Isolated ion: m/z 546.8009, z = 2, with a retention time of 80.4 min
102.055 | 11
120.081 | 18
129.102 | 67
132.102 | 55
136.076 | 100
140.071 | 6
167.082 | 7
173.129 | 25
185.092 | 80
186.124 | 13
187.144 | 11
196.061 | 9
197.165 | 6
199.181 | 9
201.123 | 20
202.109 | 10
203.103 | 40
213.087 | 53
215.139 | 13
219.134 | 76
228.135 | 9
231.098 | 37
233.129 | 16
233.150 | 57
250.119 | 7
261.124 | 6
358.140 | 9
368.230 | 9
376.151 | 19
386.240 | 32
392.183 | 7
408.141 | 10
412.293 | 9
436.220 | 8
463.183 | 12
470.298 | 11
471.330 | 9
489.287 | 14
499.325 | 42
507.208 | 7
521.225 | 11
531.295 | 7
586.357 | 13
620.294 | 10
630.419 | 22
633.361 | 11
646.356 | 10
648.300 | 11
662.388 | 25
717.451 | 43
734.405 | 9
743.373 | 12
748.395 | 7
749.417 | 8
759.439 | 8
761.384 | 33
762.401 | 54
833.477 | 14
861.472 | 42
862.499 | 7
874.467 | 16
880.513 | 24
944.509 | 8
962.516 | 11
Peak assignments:
132.102,y1 +L
219.134,y2 +S
630.419,y6
717.451,y7 +S
880.513,y8 +Y
489.287,y9^2+ +P
213.087,b2 +DP
376.151,b3 +Y
463.183,b4 +S
648.300,b6 +GK
761.384,b7 +L
874.467,b8 +I
201.123,y2-H2O
862.499,y8-H2O
358.140,b3-H2O
743.373,b7-H2O
185.092,a2
186.124,internal GK
233.129,internal PY-CO
261.124,internal PY
386.240,internal SGKL
412.293,internal GKLI
436.220,internal YSGK
646.356,internal PYSGKL
136.076,imm. Y
Potential peptides:
1) DPYSGKLISL - 99%
Modified residues: none
Theoretical neutral mass: 1091.5863 Da
Mass error: +0.9 ppm
Explained intensity: 51%
Source protein: Plectin (PLEC, Q15149)
Protein's organism: Homo sapiens

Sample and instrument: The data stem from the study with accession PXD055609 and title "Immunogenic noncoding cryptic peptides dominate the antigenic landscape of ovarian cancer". Taxon: Homo sapiens. No digest: the peptides were measured without adding a protease. The measurements used Orbitrap Eclipse as the mass spectrometer and HCD for fragmentation.